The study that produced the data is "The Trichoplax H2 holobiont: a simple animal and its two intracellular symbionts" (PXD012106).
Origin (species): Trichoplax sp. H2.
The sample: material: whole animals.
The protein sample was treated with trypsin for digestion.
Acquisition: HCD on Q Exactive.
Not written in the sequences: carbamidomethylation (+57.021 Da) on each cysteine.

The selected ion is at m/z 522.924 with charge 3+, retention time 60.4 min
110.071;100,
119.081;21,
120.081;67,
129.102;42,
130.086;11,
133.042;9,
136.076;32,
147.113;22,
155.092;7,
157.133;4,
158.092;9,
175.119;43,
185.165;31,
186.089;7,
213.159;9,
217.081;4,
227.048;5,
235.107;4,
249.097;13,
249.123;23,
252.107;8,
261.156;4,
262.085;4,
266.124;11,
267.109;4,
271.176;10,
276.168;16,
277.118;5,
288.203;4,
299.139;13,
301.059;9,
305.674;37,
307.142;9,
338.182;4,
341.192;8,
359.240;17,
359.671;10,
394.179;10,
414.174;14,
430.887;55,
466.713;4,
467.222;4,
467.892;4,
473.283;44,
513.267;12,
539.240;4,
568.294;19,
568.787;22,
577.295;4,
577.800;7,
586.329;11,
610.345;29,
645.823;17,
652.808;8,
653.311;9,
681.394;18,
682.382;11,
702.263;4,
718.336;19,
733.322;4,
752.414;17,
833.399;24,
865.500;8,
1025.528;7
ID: FEHQCLAAHNALR 0.99
Annotated peaks: 110.07 immonium H, 120.08 immonium F, 430.89 y11+++, 473.28 y4, 175.12 y1, 305.67 y5++, 610.35 y5, 249.12 a2, 568.79 y10-NH3++, 645.82 y11++, 359.24 y3, 752.41 y7, 414.17 b3, 249.10 internal EH-H2O, 513.27 y9++, 266.12 internal HQ, 271.18 y2-NH3, 394.18 internal AAHN, 133.04 immonium C(cam), 158.09 y1-NH3, 252.11 internal HN, 341.19 y6++, 865.50 y8, 1025.53 y9, 277.12 b2, 288.20 y2, 577.30 y10++, 702.26 b5, 539.24 internal HQCL, 267.11 internal EH